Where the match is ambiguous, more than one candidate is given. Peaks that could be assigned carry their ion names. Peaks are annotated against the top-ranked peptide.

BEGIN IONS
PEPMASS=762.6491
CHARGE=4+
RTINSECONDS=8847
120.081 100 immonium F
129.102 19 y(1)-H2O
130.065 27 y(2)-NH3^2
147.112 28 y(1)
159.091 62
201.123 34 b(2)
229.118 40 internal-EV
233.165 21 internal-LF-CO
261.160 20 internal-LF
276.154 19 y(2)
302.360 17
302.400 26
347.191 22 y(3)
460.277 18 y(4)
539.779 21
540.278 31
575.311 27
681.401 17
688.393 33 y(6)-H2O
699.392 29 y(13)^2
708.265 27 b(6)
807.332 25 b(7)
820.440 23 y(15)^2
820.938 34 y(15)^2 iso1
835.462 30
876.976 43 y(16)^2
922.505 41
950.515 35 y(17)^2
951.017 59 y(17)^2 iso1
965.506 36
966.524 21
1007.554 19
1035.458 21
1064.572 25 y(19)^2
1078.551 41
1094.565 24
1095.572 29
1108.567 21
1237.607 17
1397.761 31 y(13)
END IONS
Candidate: ISSC(cam)MEVLDLFLNQPHAVLSSFVLAEK (0.99)
Formula: C137H219N33O41S2
Mass error: +5.4 ppm
Bonds covered: 12 of 26
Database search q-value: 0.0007
Probably co-isolated: VGVPTIQQLLEWSFINSNLK (3+, m/z 762.75): y(5) at 575.311; y(7) at 835.462; y(8) at 922.505; y(9) at 1108.567; y(10) at 1237.607

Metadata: The study's record names Mus musculus and Rattus norvegicus. Conditions of this sample: material: brain membrane fraction; treatment: none (input membranes); method: Q Exactive HF-X, HCD top25. The proteins had been digested by trypsin. Peptide fragmentation: HCD.